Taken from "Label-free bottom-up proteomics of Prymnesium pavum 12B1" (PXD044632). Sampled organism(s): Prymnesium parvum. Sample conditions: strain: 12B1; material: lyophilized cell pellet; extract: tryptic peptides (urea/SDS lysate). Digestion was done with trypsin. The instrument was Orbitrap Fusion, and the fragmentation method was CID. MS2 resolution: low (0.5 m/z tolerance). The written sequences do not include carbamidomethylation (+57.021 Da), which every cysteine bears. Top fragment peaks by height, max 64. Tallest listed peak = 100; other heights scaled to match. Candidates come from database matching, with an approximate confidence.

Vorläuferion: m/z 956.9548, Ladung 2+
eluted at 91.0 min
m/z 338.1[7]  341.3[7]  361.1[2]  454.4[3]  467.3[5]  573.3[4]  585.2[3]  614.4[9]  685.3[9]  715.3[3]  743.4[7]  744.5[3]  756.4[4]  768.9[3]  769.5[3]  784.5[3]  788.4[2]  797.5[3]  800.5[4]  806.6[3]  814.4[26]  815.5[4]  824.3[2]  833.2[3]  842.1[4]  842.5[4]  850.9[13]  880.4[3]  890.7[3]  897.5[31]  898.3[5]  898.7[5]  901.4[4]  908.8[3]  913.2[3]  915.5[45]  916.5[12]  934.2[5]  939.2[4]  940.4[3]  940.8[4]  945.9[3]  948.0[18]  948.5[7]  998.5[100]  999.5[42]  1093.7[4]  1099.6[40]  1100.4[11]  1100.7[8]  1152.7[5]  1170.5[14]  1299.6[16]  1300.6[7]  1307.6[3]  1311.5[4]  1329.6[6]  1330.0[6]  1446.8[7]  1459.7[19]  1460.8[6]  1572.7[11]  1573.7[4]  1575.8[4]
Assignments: 338.1 = y2, 467.3 = y3, 685.3 = y5, 800.5 = y6, 901.4 = y7, 998.5 = y8, 1099.6 = y9, 1170.5 = y10, 1299.6 = y11, 1459.7 = y12, 1572.7 = y13, 850.9 = y14 2+, 341.3 = b3, 454.4 = b4, 743.4 = b6, 814.4 = b7, 915.5 = b8, 1446.8 = b13, 1575.8 = b14, 797.5 = b7-NH3, 897.5 = b8-H2O, 715.3 = a6, 614.4 = b5 or y4, 948.0 = precursor-H2O 2+, 744.5 = b6 isotope, 815.5 = b7 isotope, 898.3 = b8-H2O isotope, 916.5 = b8 isotope, 999.5 = y8 isotope, 1300.6 = y11 isotope, 1460.8 = y12 isotope, 1573.7 = y13 isotope
Candidate peptides: {"VIQICEATPTDAFEYR": "99%"}
Modified residues: only the fixed ones | Formula: C84H129N21O28S | Calculated mass: 1911.9037 Da | Precursor error: -4.5 ppm | Source protein: Coatomer subunit alpha (AB1Y20_023311, A0AB34JGL1) | Position in protein: 1184-1199 | Measured neutral mass: 1911.895 Da | Residues the ladder does not order: V1-I2, A12-F13, Y15-R16